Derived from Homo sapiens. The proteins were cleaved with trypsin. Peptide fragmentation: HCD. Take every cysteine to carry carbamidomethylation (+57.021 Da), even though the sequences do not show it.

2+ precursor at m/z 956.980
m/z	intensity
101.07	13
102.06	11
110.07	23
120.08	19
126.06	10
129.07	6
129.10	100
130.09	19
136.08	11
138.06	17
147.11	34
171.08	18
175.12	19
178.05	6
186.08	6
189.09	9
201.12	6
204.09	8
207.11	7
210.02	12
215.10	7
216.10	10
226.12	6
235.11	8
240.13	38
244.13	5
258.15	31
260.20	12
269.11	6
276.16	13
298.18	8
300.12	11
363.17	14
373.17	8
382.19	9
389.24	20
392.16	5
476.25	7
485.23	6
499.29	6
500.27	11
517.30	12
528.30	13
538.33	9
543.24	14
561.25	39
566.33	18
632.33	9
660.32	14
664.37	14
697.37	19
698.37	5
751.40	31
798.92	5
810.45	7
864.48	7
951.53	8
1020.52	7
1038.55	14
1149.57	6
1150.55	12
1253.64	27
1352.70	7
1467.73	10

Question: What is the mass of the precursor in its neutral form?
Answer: First m/z − 1.00728, then × 2: 1911.945 Da.

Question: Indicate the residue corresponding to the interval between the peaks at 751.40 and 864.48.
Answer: The match is leucine or isoleucine (L/I): gap 113.08, residue mass 113.08.

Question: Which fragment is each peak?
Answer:
- y1 +K, 147.11
- y2 +E, 276.16
- y3 +I, 389.24
- y4 +Q, 517.30
- y5 +F, 664.37
- y6 +S, 751.40
- y7 +I, 864.48
- y8 +S, 951.53
- y9 +S, 1038.55
- y11 +SQ, 1253.64
- y12 +V, 1352.70
- y13 +D, 1467.73
- b2 +ST, 189.09
- b5 +Q(+0.98)KD, 561.25
- b6 +V, 660.32
- y1-H2O, 129.10
- y1-NH3, 130.09
- y2-H2O, 258.15
- y4-H2O, 499.29
- y4-NH3, 500.27
- y9-H2O, 1020.52
- y10-NH3, 1149.57
- b2-H2O, 171.08
- b3-H2O, 300.12
- b5-H2O, 543.24
- a6, 632.33
- SI internal, 201.12
- SF-CO internal, 207.11
- DV internal, 215.10
- SQ internal, 216.10
- SF internal, 235.11
- KD internal, 244.13
- SFQ internal, 363.17
- Q(+0.98)KD internal, 373.17
- ISFQ internal, 476.25
- immonium Q, 101.07
- immonium E, 102.06
- immonium F, 120.08

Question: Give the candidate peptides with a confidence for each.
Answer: STQ(+0.98)KDVSQSSISFQIEK (99%)

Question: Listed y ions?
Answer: y1, y2, y3, y4, y5, y6, y7, y8, y9, y11, y12 and y13.

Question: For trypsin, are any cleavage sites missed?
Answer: It contains 1, located after K4.

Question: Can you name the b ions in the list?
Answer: b2, b5 and b6.

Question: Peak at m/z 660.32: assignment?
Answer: At m/z 660.32 the ion is b6, which denotes the first 6 residues (STQKDV), charge 1+.